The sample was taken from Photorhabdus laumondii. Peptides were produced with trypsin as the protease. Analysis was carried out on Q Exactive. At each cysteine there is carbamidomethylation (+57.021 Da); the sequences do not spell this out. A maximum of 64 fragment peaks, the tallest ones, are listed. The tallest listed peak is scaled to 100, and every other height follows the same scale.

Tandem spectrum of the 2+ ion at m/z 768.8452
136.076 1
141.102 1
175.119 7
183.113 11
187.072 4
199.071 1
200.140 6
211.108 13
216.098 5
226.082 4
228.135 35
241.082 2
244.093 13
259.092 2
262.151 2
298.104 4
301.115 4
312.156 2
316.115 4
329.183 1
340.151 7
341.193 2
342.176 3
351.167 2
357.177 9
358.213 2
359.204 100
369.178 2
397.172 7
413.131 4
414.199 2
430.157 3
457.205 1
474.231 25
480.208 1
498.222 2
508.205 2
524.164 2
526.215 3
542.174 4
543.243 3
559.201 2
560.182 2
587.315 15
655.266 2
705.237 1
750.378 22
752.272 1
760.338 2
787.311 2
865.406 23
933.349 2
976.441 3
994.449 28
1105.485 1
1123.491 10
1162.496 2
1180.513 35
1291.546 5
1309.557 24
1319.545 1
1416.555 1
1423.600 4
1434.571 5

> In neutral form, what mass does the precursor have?
In daltons, 1535.676, from (m/z − 1.00728) × 2.

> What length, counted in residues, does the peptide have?
The peptide has 13 residues.

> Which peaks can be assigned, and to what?
136.076  imm. Y
175.119  y1
187.072  int EG
200.140  a2
211.108  b2-NH3
216.098  int NE-CO
226.082  int NE-H2O
228.135  b2
241.082  int EE-H2O
244.093  int NE
259.092  int EE
262.151  y2
298.104  int EGE-H2O
301.115  int NEG
316.115  int EGE
329.183  a3
340.151  b3-NH3
341.193  y3-H2O
342.176  y3-NH3
357.177  b3
359.204  y3
397.172  b4-NH3
414.199  b4
430.157  int NEGE
457.205  y4-NH3
474.231  y4
526.215  b5-NH3
543.243  b5
587.315  y5
750.378  y6
760.338  prec-NH3^2+
787.311  b7
865.406  y7
933.349  b8-NH3
976.441  y8-H2O
994.449  y8
1105.485  y9-H2O
1123.491  y9
1162.496  y10-H2O
1180.513  y10
1291.546  y11-H2O
1309.557  y11
1423.600  y12

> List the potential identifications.
LNEGEEDYLDPSR (0.99)